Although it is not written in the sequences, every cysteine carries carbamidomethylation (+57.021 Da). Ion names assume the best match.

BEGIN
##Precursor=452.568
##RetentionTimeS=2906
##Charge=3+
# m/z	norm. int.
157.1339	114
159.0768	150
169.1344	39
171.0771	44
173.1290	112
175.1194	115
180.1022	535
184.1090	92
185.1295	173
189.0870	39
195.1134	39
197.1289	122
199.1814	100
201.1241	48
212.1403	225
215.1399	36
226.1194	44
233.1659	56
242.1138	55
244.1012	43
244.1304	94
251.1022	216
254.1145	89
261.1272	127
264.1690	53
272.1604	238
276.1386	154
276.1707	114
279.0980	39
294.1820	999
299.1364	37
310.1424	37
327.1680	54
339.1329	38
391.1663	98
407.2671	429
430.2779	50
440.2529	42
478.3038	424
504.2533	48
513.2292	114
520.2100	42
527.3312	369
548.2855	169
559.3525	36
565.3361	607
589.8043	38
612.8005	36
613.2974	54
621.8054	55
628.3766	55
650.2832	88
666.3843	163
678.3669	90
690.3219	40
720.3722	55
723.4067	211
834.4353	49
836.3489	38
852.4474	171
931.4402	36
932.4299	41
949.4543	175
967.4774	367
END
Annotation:
y2 +FK 294.1820
y3 +L 407.2671
y4 +A 478.3038
y5 +S 565.3361
y6 +T 666.3843
y7 +G 723.4067
y8 +E 852.4474
y9 +D 967.4774
y10++ +K 548.2855
y11++ +M[Oxidation] 621.8054
b2 +IM[Oxidation] 261.1272
b3++ +K 195.1134
b4 +D 504.2533
b6 +EG 690.3219
y2-H2O 276.1707
y8-H2O 834.4353
y11-CH4SO++ 589.8043
y11-H2O++ 612.8005
y11-NH3++ 613.2974
b2-CH4SO 197.1289
b4-CH4SO 440.2529
int AL-CO 157.1339
int GT 159.0768
int TS-H2O 171.0771
int AL 185.1295
int TS 189.0870
int KD 244.1304
int SAL 272.1604
int M[Oxidation]K 276.1386
int M[Oxidation]KD 391.1663
int M[Oxidation]KDE 520.2100
Plausible peptides: {"IM[Oxidation]KDEGTSALFK": 0.99}
Intensity explained: 63% | Protein: ADP/ATP translocase (ANT1, B8BR30) | Location: 260-271 | Stretches of unproven order: F11-K12

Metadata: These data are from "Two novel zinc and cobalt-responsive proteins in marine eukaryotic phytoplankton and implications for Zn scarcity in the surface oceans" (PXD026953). Proteolytic enzyme: trypsin. Mass spectrometer used: Q Exactive.